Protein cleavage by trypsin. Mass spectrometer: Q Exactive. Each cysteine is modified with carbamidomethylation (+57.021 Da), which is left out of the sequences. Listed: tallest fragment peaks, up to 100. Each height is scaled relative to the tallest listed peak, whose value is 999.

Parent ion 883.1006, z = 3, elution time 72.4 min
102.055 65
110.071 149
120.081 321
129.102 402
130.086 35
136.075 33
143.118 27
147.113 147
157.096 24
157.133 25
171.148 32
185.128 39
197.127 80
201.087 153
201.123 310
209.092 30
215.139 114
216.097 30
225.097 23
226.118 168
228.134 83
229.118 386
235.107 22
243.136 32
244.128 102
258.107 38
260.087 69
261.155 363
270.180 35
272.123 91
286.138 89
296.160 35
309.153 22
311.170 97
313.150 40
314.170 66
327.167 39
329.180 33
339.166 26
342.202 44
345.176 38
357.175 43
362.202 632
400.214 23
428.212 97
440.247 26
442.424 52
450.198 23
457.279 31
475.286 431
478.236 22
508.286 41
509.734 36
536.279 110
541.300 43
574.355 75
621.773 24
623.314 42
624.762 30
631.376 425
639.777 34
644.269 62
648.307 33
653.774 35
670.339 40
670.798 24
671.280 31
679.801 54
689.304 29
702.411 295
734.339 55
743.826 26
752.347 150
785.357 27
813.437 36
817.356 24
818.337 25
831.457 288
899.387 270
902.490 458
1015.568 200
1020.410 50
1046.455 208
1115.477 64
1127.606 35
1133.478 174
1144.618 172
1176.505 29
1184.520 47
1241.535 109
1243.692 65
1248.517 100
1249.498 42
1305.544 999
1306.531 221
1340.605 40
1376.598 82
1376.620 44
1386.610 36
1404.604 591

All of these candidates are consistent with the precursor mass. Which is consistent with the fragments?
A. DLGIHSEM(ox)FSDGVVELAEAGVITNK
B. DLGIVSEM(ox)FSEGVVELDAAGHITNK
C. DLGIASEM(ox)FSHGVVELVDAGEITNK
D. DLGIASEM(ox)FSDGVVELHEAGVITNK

A

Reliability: firm
Interpreted peaks:
1305.544  b12+
362.202  y3+
1404.604  b13+
902.490  y9+
475.286  y4+
631.376  y6+
129.102  y1-H2O+
229.118  b2+
261.155  y2+
120.081  Imm-F
201.123  a2+
702.411  y7+
831.457  y8+
899.387  b8+
1046.455  b9+
1015.568  y10+
1133.478  b10+
1144.618  y11+
201.087  int(AE)
752.347  b7+
110.071  Imm-H
147.113  y1+
215.139  int(IT)
536.279  b5+
1241.535  b12-CH4SO+
244.128  y2-NH3+
1248.517  b11+
311.170  int(ITN-H2O)
272.123  int(DGV)
286.138  b3+
228.134  int(AGV)
197.127  int(IT-H2O)
574.355  y5+
260.087  int(SDG)
314.170  int(ELA)
102.055  Imm-E
1243.692  y12+
1115.477  b10-H2O+
644.269  b12-H2O++
734.339  b7-H2O+
1184.520  b11-CH4SO+
342.202  int(VEL)
357.175  int(EAGV)
623.314  b6+
508.286  y10++
1340.605  b13-CH4SO+
185.128  int(LA)
345.176  y3-NH3+
258.107  int(EAG)
1386.610  b13-H2O+
813.437  y8-H2O+
270.180  int(GVI)
130.086  y1-NH3+
1127.606  y11-NH3+
296.160  int(ELA-H2O)
329.180  int(ITN)
457.279  y4-H2O+
624.762  b11++
216.097  int(TN)
157.133  int(LA-CO)
157.096  int(GV)
225.097  int(HS)
450.198  b8++
235.107  int(FS)